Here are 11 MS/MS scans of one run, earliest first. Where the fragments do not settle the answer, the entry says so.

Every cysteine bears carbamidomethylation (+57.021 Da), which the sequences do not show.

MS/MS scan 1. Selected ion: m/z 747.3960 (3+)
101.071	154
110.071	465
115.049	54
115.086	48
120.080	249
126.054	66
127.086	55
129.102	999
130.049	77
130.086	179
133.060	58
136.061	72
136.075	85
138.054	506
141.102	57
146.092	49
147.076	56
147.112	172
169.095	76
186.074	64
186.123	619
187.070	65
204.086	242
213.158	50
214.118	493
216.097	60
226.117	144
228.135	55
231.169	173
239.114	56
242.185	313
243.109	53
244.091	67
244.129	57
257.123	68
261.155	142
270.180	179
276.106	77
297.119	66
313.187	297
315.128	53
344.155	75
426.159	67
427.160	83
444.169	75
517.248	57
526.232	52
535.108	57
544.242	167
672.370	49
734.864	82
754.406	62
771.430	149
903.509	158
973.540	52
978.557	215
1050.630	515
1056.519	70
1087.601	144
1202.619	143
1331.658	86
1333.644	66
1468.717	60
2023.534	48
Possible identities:
- KTNQTVVHEDNAAIRGMINK selected as M+1, good, 90%
Monoisotopic mass: 2238.1539 Da
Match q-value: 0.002
Organism: Bacillus subtilis
Precursor neutral mass: 2239.166 Da (M+1 peak)
Annotated peaks:
  129.102 y1-H2O
  110.071 H immonium
  130.086 y1-NH3
  147.112 y1
  101.071 Q immonium
  771.430 b7
  1087.601 y10
  1202.619 y11
  261.155 y2
  1331.658 y12
  734.864 y13^2+
  754.406 b7-NH3
  1468.717 y13
  244.129 y2-NH3
  973.540 y9
  672.370 b6

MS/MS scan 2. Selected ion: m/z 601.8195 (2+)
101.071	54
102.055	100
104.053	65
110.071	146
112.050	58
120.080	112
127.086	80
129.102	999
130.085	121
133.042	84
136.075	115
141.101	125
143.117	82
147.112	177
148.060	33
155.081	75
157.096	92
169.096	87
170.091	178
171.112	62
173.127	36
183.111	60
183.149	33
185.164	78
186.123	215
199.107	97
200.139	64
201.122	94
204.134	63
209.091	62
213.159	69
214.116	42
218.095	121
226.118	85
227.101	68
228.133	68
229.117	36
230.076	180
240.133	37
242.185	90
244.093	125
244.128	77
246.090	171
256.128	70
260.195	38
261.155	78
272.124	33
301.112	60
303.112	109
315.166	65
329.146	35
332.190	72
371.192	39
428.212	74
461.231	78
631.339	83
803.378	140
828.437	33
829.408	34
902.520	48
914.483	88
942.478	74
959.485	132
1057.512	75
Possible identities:
- DNAAIRGMINK, good, 85%
- something unlisted, speculative, 15%
Monoisotopic mass: 1201.6237 Da
Precursor error: +0.6 ppm
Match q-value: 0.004
Organism: Bacillus subtilis
Precursor neutral mass: 1201.624 Da
Annotated peaks:
  129.102 y1-H2O
  230.076 b2
  147.112 y1
  130.085 y1-NH3
  914.483 a9
  261.155 y2
  244.128 y2-NH3
  942.478 b9
  104.053 M immonium
  301.112 b3
  902.520 y8

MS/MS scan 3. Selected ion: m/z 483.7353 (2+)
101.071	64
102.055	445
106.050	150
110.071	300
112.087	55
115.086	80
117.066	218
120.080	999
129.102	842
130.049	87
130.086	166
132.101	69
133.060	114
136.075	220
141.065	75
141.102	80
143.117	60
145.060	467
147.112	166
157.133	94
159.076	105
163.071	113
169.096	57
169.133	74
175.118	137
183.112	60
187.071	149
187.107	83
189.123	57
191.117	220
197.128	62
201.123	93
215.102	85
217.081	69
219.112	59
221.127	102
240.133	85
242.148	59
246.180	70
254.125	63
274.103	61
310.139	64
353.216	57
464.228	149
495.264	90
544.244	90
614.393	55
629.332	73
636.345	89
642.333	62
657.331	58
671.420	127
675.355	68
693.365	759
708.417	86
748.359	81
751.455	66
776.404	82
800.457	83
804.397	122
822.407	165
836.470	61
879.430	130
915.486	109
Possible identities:
- SGEGGRLFGS, firm, 99%
Monoisotopic mass: 965.4567 Da
Precursor error: -0.6 ppm
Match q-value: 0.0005
Organism: Bacillus subtilis
Precursor neutral mass: 965.456 Da
Annotated peaks:
  120.080 F immonium
  693.365 y7
  145.060 b2
  102.055 E immonium
  117.066 a2
  822.407 y8
  106.050 y1
  879.430 y9
  804.397 b8
  163.071 y2
  544.244 b6
  636.345 y6
  776.404 a8
  629.332 a7
  675.355 y7-H2O
  310.139 y3
  274.103 b3
  657.331 b7
  112.087 R-NH3 immonium

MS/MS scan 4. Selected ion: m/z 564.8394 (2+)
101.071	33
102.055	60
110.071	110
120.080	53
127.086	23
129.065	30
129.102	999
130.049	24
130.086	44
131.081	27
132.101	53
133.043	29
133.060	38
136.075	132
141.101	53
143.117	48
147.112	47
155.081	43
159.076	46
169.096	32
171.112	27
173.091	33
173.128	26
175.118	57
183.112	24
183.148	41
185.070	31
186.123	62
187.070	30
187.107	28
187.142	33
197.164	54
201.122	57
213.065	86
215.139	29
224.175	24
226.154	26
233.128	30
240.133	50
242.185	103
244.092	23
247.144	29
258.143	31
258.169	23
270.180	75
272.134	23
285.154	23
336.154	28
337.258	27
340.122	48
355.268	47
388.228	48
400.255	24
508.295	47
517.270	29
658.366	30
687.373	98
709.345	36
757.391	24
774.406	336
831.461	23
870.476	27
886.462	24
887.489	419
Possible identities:
- LKLSGIEVNR, firm, 99%
Monoisotopic mass: 1127.6663 Da
Precursor error: -1.8 ppm
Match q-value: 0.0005
Organism: Bacillus subtilis
Precursor neutral mass: 1127.664 Da
Annotated peaks:
  887.489 y8
  774.406 y7
  242.185 b2
  687.373 y6
  102.055 E immonium
  175.118 y1
  240.133 internal LSG-H2O
  388.228 y3
  508.295 y9^2+
  355.268 b3
  258.143 internal LSG
  517.270 y4
  337.258 b3-H2O
  224.175 b2-H2O
  272.134 y2-NH3

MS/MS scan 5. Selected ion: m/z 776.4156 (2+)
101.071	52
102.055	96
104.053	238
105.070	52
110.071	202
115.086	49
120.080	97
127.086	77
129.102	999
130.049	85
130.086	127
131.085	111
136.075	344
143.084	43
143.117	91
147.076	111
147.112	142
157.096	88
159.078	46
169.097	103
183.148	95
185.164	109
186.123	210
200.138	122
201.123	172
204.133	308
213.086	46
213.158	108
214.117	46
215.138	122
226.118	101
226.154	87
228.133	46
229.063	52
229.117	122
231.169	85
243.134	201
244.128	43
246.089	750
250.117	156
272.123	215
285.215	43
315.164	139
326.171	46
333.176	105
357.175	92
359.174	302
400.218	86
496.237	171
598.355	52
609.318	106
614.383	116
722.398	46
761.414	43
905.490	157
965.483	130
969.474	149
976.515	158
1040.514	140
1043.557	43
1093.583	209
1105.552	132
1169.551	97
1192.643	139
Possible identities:
- MNIVKNELLYEGK selected as M+1, firm, 99%
Monoisotopic mass: 1549.8174 Da
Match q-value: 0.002
Organism: Bacillus subtilis
Precursor neutral mass: 1550.817 Da (M+1 peak)
Annotated peaks:
  129.102 y1-H2O
  246.089 b2
  136.075 Y immonium
  204.133 y2
  359.174 b3
  104.053 M immonium
  186.123 y2-H2O
  1093.583 y9
  496.237 y4
  147.112 y1
  1192.643 y10
  315.164 y3-H2O
  965.483 y8
  130.086 y1-NH3
  609.318 y5
  333.176 y3
  102.055 E immonium
  357.175 internal NEL
  229.063 b2-NH3
  722.398 y6

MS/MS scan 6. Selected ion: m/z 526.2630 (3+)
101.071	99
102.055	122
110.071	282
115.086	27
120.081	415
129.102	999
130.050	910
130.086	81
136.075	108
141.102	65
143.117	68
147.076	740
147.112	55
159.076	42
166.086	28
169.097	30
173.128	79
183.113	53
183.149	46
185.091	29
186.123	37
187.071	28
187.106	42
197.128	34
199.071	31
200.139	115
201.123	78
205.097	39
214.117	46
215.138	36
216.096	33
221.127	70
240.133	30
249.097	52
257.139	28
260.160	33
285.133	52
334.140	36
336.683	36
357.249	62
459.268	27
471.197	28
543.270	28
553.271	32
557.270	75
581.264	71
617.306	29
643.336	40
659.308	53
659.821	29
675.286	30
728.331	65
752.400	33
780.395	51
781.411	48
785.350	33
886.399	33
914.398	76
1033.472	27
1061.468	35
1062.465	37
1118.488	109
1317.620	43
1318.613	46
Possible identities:
- AKGGTEVHFGEFGIQ, fair, 80%
- something unlisted, speculative, 20%
Precursor neutral mass: 1575.767 Da
Annotated peaks:
  130.050 y1-NH3
  147.076 y1
  120.081 b3-H2O^2+
  110.071 H immonium
  102.055 E immonium
  200.139 b2
  101.071 Q immonium
  557.270 b11^2+
  659.308 b13^2+
  183.113 b2-NH3
  285.133 internal HF
  780.395 b8
  1318.613 b13 M+1
  1317.620 b13
  159.076 internal GT
  643.336 b7
  205.097 internal FG
  186.123 internal KG
  334.140 internal FGE
  216.096 internal GGT
  752.400 a8
  260.160 y2
  240.133 b3-NH3
  471.197 internal HFGE
  257.139 internal HF-CO
  187.071 internal GE

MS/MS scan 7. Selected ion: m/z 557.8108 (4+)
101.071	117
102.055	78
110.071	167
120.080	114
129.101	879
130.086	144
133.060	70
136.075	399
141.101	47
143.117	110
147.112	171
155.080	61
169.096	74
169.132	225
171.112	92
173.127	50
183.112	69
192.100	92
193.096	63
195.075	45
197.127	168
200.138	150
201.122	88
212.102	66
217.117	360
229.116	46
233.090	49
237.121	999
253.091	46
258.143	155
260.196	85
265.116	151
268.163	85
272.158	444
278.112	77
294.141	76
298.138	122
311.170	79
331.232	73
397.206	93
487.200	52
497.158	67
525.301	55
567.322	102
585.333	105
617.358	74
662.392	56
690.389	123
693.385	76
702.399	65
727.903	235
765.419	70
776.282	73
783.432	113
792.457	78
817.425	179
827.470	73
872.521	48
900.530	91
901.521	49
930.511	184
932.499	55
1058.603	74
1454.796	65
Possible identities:
- TYNPVAKPAEVKIDEELALK, firm, 99%
Monoisotopic mass: 2227.2100 Da
Precursor error: +1.8 ppm
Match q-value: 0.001
Organism: Bacillus subtilis
Precursor neutral mass: 2227.214 Da
Annotated peaks:
  237.121 a2
  129.101 y1-H2O
  136.075 Y immonium
  727.903 y13^2+
  930.511 y8
  817.425 y7
  147.112 y1
  265.116 b2
  130.086 y1-NH3
  298.138 internal PAE
  783.432 y14-NH3^2+
  397.206 internal PAEV
  268.163 internal PVA
  260.196 y2
  311.170 internal NPV
  102.055 E immonium
  617.358 y17^3+
  1058.603 y9
  331.232 y3
  827.470 y15^2+
  702.399 y6
  1454.796 y13
  525.301 internal PAEVK
  487.200 internal IDEE

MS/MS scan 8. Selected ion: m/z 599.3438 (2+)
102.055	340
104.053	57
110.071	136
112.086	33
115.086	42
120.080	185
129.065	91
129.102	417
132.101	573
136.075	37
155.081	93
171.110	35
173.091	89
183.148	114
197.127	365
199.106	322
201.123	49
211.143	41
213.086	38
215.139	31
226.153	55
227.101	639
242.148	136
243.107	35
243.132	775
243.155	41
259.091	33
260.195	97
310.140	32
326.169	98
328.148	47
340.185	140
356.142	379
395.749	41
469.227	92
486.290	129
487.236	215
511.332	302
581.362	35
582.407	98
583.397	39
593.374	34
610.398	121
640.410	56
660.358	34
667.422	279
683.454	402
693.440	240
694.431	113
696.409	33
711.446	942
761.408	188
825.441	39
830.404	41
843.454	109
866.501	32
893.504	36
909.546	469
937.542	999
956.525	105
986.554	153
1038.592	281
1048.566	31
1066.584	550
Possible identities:
- AGLIRVTPEEL, firm, 99%
Monoisotopic mass: 1196.6765 Da
Precursor error: -2.9 ppm
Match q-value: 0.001
Organism: Bacillus subtilis
Precursor neutral mass: 1196.673 Da
Annotated peaks:
  937.542 b9
  711.446 b7
  243.132 y2-H2O
  227.101 internal PE
  132.101 y1
  1066.584 b10
  909.546 a9
  683.454 a7
  356.142 internal PEE
  102.055 E immonium
  199.106 internal TP
  511.332 b5
  1038.592 a10
  693.440 b7-H2O
  487.236 y4
  242.148 b3
  610.398 b6
  843.454 y7
  582.407 a6
  469.227 y4-H2O
  129.065 b2
  201.123 internal VT
  328.148 internal TPE
  395.749 b8-H2O^2+
  825.441 y7-H2O
  171.110 internal GL
  593.374 b6-NH3
  112.086 R-NH3 immonium
  259.091 internal EE
  310.140 internal TPE-H2O
  1048.566 b10-H2O

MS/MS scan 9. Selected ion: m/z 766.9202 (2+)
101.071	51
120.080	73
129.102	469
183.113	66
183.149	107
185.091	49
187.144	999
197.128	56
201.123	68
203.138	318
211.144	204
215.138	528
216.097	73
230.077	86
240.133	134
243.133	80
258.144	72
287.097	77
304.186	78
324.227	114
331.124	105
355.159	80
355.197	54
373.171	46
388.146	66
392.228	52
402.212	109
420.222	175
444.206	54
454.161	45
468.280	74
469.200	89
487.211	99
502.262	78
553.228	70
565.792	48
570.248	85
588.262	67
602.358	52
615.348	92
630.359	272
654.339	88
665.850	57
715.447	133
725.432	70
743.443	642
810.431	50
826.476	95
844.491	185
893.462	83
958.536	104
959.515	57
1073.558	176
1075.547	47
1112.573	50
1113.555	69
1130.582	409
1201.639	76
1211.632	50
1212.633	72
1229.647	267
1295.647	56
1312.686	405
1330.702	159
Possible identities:
- KFGSPLITNDGVTIA, firm, 99%
Monoisotopic mass: 1531.8246 Da
Precursor error: +0.8 ppm
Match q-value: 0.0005
Organism: Bacillus subtilis
Precursor neutral mass: 1531.826 Da
Annotated peaks:
  187.144 internal IT-CO
  743.443 b7
  215.138 internal IT
  1130.582 b11
  1312.686 b13-H2O
  203.138 y2
  630.359 b6
  1229.647 b12
  211.144 internal PL
  844.491 b8
  1073.558 b10
  420.222 b4
  1330.702 b13
  240.133 internal GVT-H2O
  715.447 a7
  324.227 internal PLI
  402.212 b4-H2O
  183.149 internal PL-CO
  331.124 internal TND
  958.536 b9
  826.476 b8-H2O
  654.339 internal PLITND
  230.077 internal ND
  304.186 y3
  287.097 internal NDG
  120.080 F immonium
  216.097 internal TN
  1212.633 b12-NH3
  258.144 internal GVT
  725.432 b7-H2O
  1113.555 b11-NH3
  201.123 internal VT
  388.146 internal TNDG
  183.113 internal VT-H2O
  665.850 b13^2+
  197.128 internal IT-H2O
  355.197 internal GSPL
  444.206 internal ITND
  392.228 a4
  1112.573 b11-H2O
  1211.632 b12-H2O
  185.091 internal SP
  565.792 b11^2+
  373.171 internal DGVT

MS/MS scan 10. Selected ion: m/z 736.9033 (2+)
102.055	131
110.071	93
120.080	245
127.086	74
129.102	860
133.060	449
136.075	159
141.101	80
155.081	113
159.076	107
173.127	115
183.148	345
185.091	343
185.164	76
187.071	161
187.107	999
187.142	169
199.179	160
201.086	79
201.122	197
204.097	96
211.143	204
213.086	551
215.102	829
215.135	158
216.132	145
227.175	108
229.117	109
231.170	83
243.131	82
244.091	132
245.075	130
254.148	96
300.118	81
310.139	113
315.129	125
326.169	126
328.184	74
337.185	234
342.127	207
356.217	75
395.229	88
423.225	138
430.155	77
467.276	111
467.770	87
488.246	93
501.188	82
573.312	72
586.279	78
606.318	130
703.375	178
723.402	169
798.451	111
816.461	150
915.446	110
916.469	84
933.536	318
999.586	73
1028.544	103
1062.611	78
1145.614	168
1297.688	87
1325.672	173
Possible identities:
- DVLPDPIYNSKLV, fair, 65%
- something unlisted, speculative, 35%
Precursor neutral mass: 1471.792 Da
Annotated peaks:
  187.107 a2
  215.102 b2
  933.536 y8
  703.375 internal PIYNSK
  723.402 y6
  1145.614 y10
  136.075 Y immonium
  423.225 internal LPDP
  326.169 internal LPD
  310.139 internal PDP
  467.276 y8^2+
  488.246 internal PIYN
  231.170 y2
  328.184 b3
  573.312 y10^2+

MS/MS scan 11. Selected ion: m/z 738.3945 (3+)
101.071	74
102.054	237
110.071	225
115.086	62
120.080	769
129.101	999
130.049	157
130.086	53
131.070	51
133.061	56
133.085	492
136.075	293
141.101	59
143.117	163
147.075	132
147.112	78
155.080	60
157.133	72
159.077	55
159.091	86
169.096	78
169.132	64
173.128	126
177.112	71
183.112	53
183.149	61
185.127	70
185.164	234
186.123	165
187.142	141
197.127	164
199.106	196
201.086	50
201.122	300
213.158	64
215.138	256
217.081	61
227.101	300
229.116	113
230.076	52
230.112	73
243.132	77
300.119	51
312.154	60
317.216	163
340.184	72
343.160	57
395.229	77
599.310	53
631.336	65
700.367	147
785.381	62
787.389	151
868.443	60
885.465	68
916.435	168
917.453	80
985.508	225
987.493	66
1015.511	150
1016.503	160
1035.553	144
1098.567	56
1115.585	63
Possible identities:
- LSWGKQGVEIVVESTGFFTK selected as M+1, good, 90%
Monoisotopic mass: 2211.1576 Da
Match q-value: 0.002
Organism: Bacillus subtilis
Precursor neutral mass: 2212.162 Da (M+1 peak)
Annotated peaks:
  129.101 y1-H2O
  120.080 F immonium
  201.122 b2
  102.054 E immonium
  985.508 b9
  916.435 y8
  787.389 y7
  1015.511 y9
  700.367 b6
  173.128 a2
  159.091 W immonium
  147.112 y1
  395.229 y3
  101.071 Q immonium
  1098.567 b10
  599.310 y5
  183.112 b2-H2O
  130.086 y1-NH3

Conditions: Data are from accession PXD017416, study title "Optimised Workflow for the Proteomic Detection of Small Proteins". The sample analysed here came from Bacillus subtilis subsp. subtilis str. 168. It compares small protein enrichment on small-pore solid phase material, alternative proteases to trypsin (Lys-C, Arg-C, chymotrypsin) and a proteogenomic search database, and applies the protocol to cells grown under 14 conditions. Sample conditions: strain: 168 trp+; material: cells (intracellular proteins); extract: Lys-C digest; method: Q Exactive, HCD. Digestion: trypsin. The experiment used HCD for fragmentation.